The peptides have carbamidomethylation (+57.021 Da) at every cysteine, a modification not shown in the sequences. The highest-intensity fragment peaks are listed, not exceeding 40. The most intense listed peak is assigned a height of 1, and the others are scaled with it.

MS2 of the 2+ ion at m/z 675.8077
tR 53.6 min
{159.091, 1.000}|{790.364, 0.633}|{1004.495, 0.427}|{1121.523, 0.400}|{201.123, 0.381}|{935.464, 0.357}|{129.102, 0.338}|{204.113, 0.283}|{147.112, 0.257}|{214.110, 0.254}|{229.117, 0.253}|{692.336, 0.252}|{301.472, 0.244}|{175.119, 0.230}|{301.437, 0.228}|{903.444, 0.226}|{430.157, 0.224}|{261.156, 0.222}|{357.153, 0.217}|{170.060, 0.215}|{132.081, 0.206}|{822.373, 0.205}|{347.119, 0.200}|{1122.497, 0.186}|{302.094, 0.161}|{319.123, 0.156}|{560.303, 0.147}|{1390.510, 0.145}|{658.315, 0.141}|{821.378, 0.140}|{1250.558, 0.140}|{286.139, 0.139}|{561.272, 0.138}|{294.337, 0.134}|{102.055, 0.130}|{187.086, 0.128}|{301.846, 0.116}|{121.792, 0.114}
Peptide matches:
- WCTISNQEANK (99%)
Peak assignments:
| m/z | ion |
|---|---|
| 147.11 | y1 |
| 261.16 | y2 |
| 790.36 | y7 |
| 903.44 | y8 |
| 1004.50 | y9 |
| 347.12 | b2 |
| 129.10 | y1-H2O |
| 430.16 | b3-H2O |
| 319.12 | a2 |
| 102.06 | immonium E |
| 159.09 | immonium W |

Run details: Organism: Sus scrofa domesticus. Enzyme: trypsin. Fragment spectra were generated by HCD and measured on Q Exactive HF.